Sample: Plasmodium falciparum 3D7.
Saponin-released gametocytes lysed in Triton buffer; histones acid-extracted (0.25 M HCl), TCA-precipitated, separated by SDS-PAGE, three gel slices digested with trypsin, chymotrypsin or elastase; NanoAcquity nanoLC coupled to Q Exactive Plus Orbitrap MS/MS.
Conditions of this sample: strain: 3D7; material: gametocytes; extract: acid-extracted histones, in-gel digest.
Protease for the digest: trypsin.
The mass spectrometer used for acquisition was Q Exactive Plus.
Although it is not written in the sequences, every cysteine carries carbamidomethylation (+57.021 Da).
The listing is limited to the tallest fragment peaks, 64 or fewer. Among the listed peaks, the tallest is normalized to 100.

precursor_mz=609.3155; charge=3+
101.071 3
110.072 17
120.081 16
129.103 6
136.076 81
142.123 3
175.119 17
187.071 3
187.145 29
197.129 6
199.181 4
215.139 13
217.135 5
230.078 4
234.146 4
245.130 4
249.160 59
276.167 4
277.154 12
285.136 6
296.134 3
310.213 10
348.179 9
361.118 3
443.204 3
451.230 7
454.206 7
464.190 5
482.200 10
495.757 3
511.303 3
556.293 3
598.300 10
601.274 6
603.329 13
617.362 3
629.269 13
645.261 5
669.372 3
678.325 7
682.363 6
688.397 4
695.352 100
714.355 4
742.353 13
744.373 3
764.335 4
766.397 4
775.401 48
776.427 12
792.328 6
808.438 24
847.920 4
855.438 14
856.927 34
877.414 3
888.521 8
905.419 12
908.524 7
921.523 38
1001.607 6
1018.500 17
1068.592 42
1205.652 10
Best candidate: IYGEGTHFLIPFFER [99%]
Mods: none | Elemental formula: C89H124N20O22 | Mass error: +2.6 ppm | Intensity explained: 73% | Bond coverage: 11 of 14 | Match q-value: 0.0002 | Source protein: Prohibitin (PF3D7_1014700, Q8IJP8) | Residues: 83-97 | Observed mass: 1824.925 Da | Stretches of unproven order: G3-E4, G5-T6, F13-E14
Matched peaks: 175.119 (y1+) | 451.230 (y3+) | 598.300 (y4+) | 695.352 (y5+) | 348.179 (y5++) | 808.438 (y6+) | 921.523 (y7+) | 1068.592 (y8+) | 1205.652 (y9+) | 603.329 (y9++) | 682.363 (y11++) | 775.401 (y13++) | 856.927 (y14++) | 277.154 (b2+) | 905.419 (b8+) | 1018.500 (b9+) | 678.325 (y5-NH3+) | 766.397 (y13-H2O++) | 847.920 (y14-H2O++) | 249.160 (a2+) | 187.071 (int(GE)) | 217.135 (int(PF-CO)) | 245.130 (int(PF)) | 285.136 (int(HF)) | 296.134 (int(GTH)) | 443.204 (int(GTHF)) | 511.303 (int(HFLI)) | 110.072 (imm. H) | 120.081 (imm. F) | 136.076 (imm. Y)